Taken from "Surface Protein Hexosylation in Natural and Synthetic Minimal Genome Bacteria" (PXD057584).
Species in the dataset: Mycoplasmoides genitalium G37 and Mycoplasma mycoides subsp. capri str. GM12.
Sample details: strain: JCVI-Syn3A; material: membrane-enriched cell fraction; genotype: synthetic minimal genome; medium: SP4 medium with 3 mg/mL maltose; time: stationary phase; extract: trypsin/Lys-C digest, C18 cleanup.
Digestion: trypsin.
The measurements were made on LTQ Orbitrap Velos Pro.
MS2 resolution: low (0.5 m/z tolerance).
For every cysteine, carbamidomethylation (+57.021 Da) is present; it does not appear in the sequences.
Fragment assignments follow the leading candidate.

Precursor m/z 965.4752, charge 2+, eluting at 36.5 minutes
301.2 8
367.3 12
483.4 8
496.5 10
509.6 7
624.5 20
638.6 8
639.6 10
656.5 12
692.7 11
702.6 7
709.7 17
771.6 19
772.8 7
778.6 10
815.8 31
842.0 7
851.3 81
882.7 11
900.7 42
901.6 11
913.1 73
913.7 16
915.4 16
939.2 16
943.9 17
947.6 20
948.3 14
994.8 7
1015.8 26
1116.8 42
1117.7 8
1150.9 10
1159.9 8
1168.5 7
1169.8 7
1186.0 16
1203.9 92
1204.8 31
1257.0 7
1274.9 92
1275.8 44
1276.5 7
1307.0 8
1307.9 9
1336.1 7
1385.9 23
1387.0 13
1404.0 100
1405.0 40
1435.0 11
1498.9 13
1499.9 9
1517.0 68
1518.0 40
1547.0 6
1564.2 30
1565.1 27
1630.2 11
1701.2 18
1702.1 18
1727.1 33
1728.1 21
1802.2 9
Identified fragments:
496.5 → y4
509.6 → b5-H2O
624.5 → y5
638.6 → b6-H2O
639.6 → b6-NH3
702.6 → y12(2+)
709.7 → b7-H2O
771.6 → y6
772.8 → y6 M+1
815.8 → y14(2+)
851.3 → y15(2+)
882.7 → y7-H2O
900.7 → y7
901.6 → y7 M+1
915.4 → y16(2+)
1015.8 → y8
1116.8 → y9
1117.7 → y9 M+1
1159.9 → b11
1203.9 → y10
1204.8 → y10 M+1
1257.0 → y11-H2O
1274.9 → y11
1275.8 → y11 M+1
1307.0 → b12
1385.9 → y12-H2O
1387.0 → y12-H2O M+1
1404.0 → y12
1405.0 → y12 M+1
1435.0 → b13
1498.9 → y13-H2O
1517.0 → y13
1518.0 → y13 M+1
1547.0 → b14-NH3
1564.2 → b14
1565.1 → b14 M+1
1630.2 → y14
1701.2 → y15
1702.1 → y15 M+1
1727.1 → b15
1728.1 → b15 M+1
Best match: TQALLEASTDEFKEYGK, confident, 99%
Monoisotopic mass: 1928.9367 Da
Precursor error: -0.5 ppm
From protein: Serine hydroxymethyltransferase (glyA, Q6MS85)
Location: 265-281